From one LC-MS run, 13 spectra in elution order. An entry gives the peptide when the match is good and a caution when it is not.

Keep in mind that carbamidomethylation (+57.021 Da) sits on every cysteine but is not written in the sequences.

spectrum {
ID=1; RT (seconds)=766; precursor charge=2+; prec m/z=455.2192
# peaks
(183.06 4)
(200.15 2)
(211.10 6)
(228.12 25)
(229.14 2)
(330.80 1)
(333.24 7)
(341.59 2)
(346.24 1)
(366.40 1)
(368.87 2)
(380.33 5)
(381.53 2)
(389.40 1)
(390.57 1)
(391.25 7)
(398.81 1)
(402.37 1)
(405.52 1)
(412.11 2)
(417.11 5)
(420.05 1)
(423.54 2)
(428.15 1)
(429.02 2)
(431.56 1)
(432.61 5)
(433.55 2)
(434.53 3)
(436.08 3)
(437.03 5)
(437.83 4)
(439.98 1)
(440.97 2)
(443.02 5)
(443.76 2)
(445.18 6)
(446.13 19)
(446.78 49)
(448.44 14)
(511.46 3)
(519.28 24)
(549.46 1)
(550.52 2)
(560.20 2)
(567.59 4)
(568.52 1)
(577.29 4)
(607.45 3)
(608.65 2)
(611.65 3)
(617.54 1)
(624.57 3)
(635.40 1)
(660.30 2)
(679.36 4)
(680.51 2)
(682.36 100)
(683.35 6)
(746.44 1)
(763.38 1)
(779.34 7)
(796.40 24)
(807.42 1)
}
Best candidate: INYADGEK (confidence 0.99)
Explained peaks:
y_3: 333.24
y_4: 448.44
y_5: 519.28
y_6: 682.36
y_7: 796.40
b_2: 228.12
b_3: 391.25
b_5: 577.29
y_7-NH3: 779.34
b_2-NH3: 211.10
b_4-NH3: 445.18
p-H2O++: 446.13
y_6 isotope: 683.35

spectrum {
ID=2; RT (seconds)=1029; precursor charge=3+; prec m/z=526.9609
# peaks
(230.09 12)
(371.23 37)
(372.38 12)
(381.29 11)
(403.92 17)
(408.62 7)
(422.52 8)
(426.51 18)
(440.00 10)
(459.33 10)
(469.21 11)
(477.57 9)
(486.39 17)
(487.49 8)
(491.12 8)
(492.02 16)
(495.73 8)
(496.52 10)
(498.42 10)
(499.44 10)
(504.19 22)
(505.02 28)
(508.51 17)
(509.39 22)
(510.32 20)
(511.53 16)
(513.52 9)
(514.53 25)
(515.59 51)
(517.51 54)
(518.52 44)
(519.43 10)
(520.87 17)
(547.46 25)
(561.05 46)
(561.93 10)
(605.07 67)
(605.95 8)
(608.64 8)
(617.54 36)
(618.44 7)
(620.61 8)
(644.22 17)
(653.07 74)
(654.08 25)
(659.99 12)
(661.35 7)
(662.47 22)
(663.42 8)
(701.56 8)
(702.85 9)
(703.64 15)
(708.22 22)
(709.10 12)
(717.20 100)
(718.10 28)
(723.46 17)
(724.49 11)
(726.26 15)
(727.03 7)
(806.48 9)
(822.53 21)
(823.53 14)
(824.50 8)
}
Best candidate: RVN(deam)DRHVIEIAQK (confidence 0.98)
Explained peaks:
y_4: 459.33
y_6: 701.56
y_9++: 547.46
y_10++: 605.07
y_11++: 662.47
b_3: 371.23
b_7++: 440.00
b_8++: 496.52
b_9++: 561.05
b_10++: 617.54
b_11++: 653.07
b_12++: 717.20
b_3 isotope: 372.38

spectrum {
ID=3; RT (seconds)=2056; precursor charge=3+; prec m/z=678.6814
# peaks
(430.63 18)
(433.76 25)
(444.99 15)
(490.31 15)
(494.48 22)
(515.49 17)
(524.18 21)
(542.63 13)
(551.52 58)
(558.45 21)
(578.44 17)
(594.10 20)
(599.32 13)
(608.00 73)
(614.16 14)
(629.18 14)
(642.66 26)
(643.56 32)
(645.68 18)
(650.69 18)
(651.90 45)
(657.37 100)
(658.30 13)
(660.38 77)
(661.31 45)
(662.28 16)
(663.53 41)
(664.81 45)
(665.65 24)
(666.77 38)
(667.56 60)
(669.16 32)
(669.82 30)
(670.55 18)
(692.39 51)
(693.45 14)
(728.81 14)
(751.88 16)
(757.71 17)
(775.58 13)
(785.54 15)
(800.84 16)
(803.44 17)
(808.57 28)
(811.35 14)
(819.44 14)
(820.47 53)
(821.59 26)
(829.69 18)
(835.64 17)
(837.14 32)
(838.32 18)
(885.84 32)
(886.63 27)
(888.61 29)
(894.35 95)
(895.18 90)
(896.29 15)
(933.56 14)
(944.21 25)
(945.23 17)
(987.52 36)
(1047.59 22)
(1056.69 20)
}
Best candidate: M(ox)VDGIRSLVNLQNNSQ(deam)TK (confidence 0.65); else M(ox)VDGIRSLVNLQNN(deam)SQTK (confidence 0.25)
Localization is not certain.
Explained peaks, assuming the first:
y_5: 578.44
y_6: 692.39
y_7: 820.47
y_8: 933.56
y_9: 1047.59
y_13++: 751.88
y_14++: 808.57
y_15++: 837.14
y_17++: 944.21
b_7: 775.58
b_8: 888.61
b_8++: 444.99
b_9: 987.52
b_9++: 494.48
b_10++: 551.52
b_11++: 608.00
b_15++: 829.69
y_7-NH3: 803.44
b_16++ or y_16++: 894.35
y_6 isotope: 693.45
y_7 isotope: 821.59

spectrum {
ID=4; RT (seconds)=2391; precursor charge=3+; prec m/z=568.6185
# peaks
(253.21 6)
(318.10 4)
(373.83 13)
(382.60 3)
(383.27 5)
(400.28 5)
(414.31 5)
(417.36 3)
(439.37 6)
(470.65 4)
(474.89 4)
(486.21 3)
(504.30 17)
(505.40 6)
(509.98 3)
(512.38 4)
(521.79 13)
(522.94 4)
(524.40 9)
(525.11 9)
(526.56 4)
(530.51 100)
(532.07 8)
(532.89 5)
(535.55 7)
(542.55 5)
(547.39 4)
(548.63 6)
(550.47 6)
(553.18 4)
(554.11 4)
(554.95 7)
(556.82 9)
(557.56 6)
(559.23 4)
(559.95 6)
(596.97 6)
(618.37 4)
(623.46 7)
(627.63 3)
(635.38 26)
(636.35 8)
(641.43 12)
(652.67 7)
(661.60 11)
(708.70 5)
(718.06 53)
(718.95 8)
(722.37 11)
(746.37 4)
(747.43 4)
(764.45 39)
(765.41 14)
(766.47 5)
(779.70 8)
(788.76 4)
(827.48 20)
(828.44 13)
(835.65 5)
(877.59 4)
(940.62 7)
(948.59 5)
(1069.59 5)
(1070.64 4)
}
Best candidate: (+26)-DKLEEWIEMSNRK (confidence 0.90)
Explained peaks:
y_3: 417.36
y_4: 504.30
y_5: 635.38
y_6: 764.45
y_7: 877.59
y_7++: 439.37
y_9++: 596.97
y_10++: 661.60
y_11++: 718.06
y_12+++: 521.79
b_3: 383.27
b_4: 512.38
b_5: 641.43
b_6: 827.48
b_6++: 414.31
b_7: 940.62
b_8: 1069.59
b_12++: 779.70
y_3-NH3: 400.28
y_5-NH3: 618.37
y_6-H2O++: 373.83
b_5-H2O: 623.46
y_4 isotope: 505.40
y_5 isotope: 636.35
y_6 isotope: 765.41
b_6 isotope: 828.44
b_8 isotope: 1070.64

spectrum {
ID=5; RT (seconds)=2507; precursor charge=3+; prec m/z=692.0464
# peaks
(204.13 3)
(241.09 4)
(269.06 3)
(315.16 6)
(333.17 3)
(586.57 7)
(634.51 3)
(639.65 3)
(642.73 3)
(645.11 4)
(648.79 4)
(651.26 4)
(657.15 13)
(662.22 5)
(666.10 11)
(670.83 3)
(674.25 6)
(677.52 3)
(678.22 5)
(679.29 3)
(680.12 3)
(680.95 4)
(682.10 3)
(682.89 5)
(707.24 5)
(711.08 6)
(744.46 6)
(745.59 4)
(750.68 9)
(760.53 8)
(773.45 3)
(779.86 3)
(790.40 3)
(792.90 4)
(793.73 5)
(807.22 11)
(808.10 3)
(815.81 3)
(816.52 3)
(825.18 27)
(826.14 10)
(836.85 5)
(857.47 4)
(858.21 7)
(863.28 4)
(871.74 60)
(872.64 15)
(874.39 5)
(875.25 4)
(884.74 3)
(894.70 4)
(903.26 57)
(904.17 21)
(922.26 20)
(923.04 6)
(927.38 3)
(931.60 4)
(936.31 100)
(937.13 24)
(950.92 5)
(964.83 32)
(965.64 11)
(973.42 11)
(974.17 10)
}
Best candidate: (+26)-LGYRVESLARIQSLEEGK (confidence 0.80); else something unlisted (confidence 0.20)
Explained peaks:
y_2: 204.13
y_3: 333.17
y_6: 662.22
y_7: 790.40
y_8: 903.26
y_12++: 666.10
y_15++: 858.21
b_6: 744.46
b_13++: 750.68
b_14++: 807.22
b_15++: 871.74
b_16++: 936.31
b_17++: 964.83
y_3-H2O: 315.16
y_12-H2O++: 657.15
b_6 isotope: 745.59
y_8 isotope: 904.17

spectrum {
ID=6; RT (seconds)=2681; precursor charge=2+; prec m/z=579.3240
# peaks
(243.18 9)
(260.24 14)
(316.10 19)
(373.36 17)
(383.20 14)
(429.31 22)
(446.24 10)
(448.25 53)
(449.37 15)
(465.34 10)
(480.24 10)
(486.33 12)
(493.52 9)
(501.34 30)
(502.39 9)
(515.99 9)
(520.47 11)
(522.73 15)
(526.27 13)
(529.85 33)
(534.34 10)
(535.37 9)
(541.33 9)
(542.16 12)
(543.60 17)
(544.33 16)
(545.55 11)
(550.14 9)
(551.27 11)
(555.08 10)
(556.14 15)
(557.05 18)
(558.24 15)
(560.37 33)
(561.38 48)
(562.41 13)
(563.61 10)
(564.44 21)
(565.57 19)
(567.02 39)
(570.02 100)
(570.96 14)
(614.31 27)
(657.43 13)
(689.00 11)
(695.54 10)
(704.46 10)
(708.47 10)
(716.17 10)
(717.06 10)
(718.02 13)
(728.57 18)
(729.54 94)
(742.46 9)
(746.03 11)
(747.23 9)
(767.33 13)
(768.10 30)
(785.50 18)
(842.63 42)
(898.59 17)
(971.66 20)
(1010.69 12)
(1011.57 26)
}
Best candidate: ADELN(deam)LQILK (confidence 0.99)
Explained peaks:
y_2: 260.24
y_3: 373.36
y_4: 501.34
y_6: 729.54
y_7: 842.63
y_8: 971.66
y_8++: 486.33
b_3: 316.10
b_4: 429.31
b_5: 544.33
b_6: 657.43
b_7: 785.50
b_8: 898.59
b_9: 1011.57
b_5-H2O: 526.27
p-H2O++: 570.02
y_4 isotope: 502.39

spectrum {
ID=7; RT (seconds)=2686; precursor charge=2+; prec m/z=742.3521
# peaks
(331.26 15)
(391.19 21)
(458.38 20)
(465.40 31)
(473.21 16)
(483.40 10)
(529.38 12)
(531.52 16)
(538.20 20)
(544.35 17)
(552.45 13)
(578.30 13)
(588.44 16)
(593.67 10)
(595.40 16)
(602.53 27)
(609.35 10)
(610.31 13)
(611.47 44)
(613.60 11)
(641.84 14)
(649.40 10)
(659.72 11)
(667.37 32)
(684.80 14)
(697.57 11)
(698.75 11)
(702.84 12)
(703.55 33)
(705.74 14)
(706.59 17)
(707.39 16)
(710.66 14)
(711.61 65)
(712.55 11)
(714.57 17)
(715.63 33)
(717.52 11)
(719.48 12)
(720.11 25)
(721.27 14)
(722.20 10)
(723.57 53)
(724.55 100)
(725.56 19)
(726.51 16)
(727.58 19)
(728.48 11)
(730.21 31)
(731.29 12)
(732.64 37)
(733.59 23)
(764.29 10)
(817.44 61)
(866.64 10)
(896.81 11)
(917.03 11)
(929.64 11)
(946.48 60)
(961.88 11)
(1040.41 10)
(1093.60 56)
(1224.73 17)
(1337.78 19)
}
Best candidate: DFQFENN(deam)GSLAIK (confidence 0.85); else something unlisted (confidence 0.15)
Explained peaks:
y_3: 331.26
y_5: 531.52
y_6: 588.44
y_7: 703.55
y_8: 817.44
y_9: 946.48
y_10: 1093.60
y_11++: 611.47
b_3: 391.19
b_4: 538.20
b_5: 667.37
b_9: 1040.41
b_11: 1224.73
b_12: 1337.78
b_5-H2O: 649.40
b_6-NH3: 764.29

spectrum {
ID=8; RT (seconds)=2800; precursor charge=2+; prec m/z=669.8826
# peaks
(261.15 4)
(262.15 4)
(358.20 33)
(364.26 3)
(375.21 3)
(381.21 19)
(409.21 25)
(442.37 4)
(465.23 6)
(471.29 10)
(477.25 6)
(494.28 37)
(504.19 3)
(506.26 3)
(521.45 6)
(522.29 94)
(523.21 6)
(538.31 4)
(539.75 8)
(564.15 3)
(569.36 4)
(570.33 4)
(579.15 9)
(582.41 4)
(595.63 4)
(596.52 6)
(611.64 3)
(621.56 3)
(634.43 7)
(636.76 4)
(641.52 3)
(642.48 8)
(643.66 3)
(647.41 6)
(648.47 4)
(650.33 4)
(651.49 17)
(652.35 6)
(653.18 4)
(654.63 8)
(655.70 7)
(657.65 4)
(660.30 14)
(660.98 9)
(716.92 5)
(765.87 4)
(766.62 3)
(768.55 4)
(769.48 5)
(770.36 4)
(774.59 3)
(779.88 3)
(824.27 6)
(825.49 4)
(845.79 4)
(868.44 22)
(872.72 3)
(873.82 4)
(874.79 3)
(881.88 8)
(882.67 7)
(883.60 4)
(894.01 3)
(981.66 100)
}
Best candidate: VDELGRVVIPIE (confidence 0.99)
Explained peaks:
y_2: 261.15
y_3: 358.20
y_4: 471.29
y_5: 570.33
b_7: 769.48
b_8: 868.44
b_9: 981.66
b_10++: 539.75
y_6-H2O: 651.49
p-H2O++: 660.98

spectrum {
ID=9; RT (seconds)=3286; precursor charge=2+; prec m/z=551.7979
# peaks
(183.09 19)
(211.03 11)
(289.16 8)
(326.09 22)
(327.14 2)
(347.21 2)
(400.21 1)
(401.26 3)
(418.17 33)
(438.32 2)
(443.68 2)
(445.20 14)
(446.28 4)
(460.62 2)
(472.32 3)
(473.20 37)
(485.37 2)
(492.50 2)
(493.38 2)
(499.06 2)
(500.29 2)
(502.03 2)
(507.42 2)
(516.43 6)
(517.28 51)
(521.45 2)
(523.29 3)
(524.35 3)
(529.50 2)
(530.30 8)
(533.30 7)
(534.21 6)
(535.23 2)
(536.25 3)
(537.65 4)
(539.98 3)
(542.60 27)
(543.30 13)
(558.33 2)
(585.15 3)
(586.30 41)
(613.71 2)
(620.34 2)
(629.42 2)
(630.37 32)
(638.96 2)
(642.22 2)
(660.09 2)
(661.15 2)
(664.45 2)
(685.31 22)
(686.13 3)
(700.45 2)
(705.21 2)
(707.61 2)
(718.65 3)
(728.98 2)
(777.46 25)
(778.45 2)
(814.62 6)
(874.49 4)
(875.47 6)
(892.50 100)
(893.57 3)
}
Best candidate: (+26)-AIDFLVENR (confidence 0.90)
Explained peaks:
y_2: 289.16
y_3: 418.17
y_4: 517.28
y_5: 630.37
y_6: 777.46
y_7: 892.50
b_2: 211.03
b_3: 326.09
b_4: 473.20
b_5: 586.30
b_6: 685.31
y_3-NH3: 401.26
y_4-NH3: 500.29
y_7-H2O: 874.49
y_7-NH3: 875.47
a_2: 183.09
a_4: 445.20
p-H2O++: 542.60
b_6 isotope: 686.13
y_6 isotope: 778.45
y_7 isotope: 893.57

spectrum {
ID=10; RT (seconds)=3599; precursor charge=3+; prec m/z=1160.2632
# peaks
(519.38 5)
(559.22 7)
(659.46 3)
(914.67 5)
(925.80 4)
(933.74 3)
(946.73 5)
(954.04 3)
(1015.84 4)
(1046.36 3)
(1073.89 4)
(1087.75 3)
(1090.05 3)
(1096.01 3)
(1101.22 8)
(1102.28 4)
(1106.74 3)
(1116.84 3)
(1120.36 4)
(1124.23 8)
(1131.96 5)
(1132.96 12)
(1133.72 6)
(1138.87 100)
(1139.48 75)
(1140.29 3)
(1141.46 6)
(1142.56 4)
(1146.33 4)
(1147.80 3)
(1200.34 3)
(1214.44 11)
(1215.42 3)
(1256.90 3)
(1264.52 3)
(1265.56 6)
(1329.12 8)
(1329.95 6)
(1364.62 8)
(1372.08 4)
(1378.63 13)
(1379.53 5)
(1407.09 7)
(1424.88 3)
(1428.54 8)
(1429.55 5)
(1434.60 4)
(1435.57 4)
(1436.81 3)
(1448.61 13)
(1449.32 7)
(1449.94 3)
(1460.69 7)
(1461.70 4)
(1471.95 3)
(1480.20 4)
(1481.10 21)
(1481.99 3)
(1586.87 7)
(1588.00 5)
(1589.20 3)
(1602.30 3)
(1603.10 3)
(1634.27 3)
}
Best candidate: VRGMDIVIVTTANTDEEARELLTQVGM(ox)PFQK as its M+1 isotope (confidence 0.60); else VRGMDIVIVTTANTDEEARELLTQ(deam)VGM(ox)PFQK (confidence 0.10); else something unlisted (confidence 0.30)
Explained peaks, assuming the first:
y_4: 519.38
y_16++: 946.73
b_5: 559.22
b_12: 1256.90
b_15: 1586.87
b_20++: 1101.22
b_22++: 1214.44
b_25++: 1378.63
b_15 isotope: 1588.00

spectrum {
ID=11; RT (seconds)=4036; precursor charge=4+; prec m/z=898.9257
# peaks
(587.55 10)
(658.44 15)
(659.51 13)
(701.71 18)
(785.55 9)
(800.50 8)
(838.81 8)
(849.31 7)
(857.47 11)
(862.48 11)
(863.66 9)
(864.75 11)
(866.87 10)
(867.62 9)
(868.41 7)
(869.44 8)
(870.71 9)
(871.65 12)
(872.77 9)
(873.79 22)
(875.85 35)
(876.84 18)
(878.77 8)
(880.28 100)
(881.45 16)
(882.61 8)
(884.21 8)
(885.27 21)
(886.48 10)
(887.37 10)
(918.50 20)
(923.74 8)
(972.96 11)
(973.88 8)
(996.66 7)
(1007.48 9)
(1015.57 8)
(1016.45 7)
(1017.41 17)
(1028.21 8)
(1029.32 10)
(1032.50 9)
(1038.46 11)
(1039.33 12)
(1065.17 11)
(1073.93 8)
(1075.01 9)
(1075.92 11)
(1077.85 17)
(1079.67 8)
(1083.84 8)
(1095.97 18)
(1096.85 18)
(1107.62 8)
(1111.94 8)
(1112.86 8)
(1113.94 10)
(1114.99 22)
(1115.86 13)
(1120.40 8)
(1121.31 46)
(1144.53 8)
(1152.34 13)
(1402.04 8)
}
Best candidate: M(ox)SDLLQDVNQQLDQTANTLESTDQ(deam)DIANQIRG as its M+1 isotope (confidence 0.45); else M(ox)SDLLQDVNQ(deam)QLDQTANTLESTDQDIANQIRG as its M+1 isotope (confidence 0.25); else something unlisted (confidence 0.30)
Explained peaks, assuming the first:
y_6: 658.44
y_9: 1015.57
y_19++: 1038.46
y_20++: 1095.97
b_8: 918.50
b_9: 1032.50
y_8-NH3: 869.44
b_25-H2O++: 1402.04

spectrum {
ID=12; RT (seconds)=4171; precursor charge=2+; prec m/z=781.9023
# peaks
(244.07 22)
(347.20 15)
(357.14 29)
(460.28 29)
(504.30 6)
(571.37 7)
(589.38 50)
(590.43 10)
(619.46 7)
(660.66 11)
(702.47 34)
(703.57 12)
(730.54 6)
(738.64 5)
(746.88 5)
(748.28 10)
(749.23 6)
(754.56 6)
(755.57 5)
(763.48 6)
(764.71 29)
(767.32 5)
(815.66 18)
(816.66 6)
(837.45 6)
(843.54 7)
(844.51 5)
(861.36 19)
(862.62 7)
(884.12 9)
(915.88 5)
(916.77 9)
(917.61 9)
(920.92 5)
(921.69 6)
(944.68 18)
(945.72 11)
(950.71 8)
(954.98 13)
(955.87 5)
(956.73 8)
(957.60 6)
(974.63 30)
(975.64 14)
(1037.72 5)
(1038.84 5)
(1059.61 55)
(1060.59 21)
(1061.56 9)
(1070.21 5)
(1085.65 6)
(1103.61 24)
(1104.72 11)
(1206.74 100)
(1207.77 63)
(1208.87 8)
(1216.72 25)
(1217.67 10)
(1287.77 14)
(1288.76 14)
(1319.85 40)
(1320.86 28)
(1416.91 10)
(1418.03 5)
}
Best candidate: DQIFDELLELAEK (confidence 0.99)
Explained peaks:
y_3: 347.20
y_4: 460.28
y_5: 589.38
y_6: 702.47
y_7: 815.66
y_8: 944.68
y_9: 1059.61
y_10: 1206.74
y_11: 1319.85
y_11++: 660.66
b_2: 244.07
b_3: 357.14
b_4: 504.30
b_5: 619.46
b_6: 748.28
b_7: 861.36
b_8: 974.63
b_9: 1103.61
b_10: 1216.72
b_11: 1287.77
b_12: 1416.91
y_5-H2O: 571.37
b_6-H2O: 730.54
b_7-H2O: 843.54
b_8-H2O: 956.73
b_9-H2O: 1085.65
y_5 isotope: 590.43
y_6 isotope: 703.57
b_6 isotope: 749.23
y_7 isotope: 816.66
y_8 isotope: 945.72
b_8 isotope: 975.64
y_9 isotope: 1060.59
b_9 isotope: 1104.72
y_10 isotope: 1207.77
b_10 isotope: 1217.67
b_11 isotope: 1288.76
y_11 isotope: 1320.86
b_12 isotope: 1418.03

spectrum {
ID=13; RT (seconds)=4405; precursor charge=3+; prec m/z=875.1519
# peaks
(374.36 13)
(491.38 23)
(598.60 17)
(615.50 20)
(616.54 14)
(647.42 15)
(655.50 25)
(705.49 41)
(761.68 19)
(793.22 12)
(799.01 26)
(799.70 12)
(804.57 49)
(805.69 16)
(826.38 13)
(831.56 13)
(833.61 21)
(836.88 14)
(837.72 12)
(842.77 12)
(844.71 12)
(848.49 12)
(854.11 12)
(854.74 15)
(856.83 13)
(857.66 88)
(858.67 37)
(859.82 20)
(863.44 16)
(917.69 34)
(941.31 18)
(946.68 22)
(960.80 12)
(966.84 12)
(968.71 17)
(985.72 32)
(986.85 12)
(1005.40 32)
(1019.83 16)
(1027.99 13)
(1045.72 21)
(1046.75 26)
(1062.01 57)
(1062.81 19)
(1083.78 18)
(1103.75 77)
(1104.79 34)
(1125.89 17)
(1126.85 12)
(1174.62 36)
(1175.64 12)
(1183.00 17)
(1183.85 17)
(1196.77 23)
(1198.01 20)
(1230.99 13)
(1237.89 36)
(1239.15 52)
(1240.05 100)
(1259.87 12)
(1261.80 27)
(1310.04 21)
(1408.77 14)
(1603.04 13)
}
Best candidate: (fo)-LVLSKEGAEQIISEIQNQLQNLK (confidence 0.75); else LVLSK(fo)EGAEQIISEIQNQLQNLK (confidence 0.05); else something unlisted (confidence 0.20)
Localization is not certain.
Explained peaks, assuming the first:
y_3: 374.36
y_5: 615.50
y_7: 857.66
y_8: 985.72
y_18++: 1027.99
b_10: 1083.78
b_11: 1196.77
b_12: 1310.04
b_12++: 655.50
b_17++: 941.31
b_18++: 1005.40
b_19++: 1062.01
b_20++: 1125.89
b_21++: 1183.00
b_22++: 1239.15
y_8-NH3: 968.71
y_7 isotope: 858.67
y_8 isotope: 986.85

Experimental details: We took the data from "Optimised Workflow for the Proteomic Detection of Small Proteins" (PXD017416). The sample under study is from Bacillus subtilis subsp. subtilis str. 168. Proteins were proteolysed with trypsin. Frag. method: CID. Fragment m/z values are accurate only to about 0.5.